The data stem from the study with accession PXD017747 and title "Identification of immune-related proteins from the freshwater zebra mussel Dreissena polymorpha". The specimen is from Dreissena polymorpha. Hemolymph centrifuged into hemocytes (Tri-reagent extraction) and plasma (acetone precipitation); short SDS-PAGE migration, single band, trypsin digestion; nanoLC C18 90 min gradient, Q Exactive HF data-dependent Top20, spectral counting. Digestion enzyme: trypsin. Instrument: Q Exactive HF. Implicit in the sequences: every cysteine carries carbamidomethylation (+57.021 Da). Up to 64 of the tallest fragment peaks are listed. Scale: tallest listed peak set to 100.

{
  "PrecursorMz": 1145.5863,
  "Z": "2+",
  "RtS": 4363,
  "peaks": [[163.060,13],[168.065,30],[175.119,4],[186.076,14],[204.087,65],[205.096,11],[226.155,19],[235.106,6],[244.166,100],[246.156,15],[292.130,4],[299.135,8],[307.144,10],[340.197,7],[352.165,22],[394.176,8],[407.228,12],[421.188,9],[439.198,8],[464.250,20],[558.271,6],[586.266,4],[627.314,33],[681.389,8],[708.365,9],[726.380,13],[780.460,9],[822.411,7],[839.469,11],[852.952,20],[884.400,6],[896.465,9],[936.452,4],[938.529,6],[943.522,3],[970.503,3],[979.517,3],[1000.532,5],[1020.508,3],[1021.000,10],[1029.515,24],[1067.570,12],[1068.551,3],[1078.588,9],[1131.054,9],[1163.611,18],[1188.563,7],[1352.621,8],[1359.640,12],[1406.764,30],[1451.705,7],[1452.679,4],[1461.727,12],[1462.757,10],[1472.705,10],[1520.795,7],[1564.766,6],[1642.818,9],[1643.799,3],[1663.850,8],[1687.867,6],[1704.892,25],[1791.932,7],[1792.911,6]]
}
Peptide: FGFFSPSNPNKEVLVYGYPK, confident
PTMs: none | Elemental formula: C111H156N24O29 | Error: +4.8 ppm | Explained intensity: 55% | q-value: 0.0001 | Source protein: Uncharacterized protein (DPMN_107573, A0A9D4QJZ5) | Residues: 135-154 | Species: Dreissena polymorpha | Order not shown by the fragments: F1-G2, P6-S7, P9-K11, P19-K20
Fragment annotation:
244.166,y2
407.228,y3
464.250,y4
627.314,y5
726.380,y6
839.469,y7
938.529,y8
1067.570,y9
1406.764,y12
1520.795,y13
1704.892,y15
852.952,y15^2+
1791.932,y16
896.465,y16^2+
205.096,b2
352.165,b3
586.266,b5
884.400,b8
1352.621,b12
1451.705,b13
1564.766,b14
1663.850,b15
226.155,y2-H2O
1687.867,y15-NH3
558.271,a5
235.106,internal FS
299.135,internal PSN
340.197,internal PNK
439.198,internal GFFS
681.389,internal PNKEVL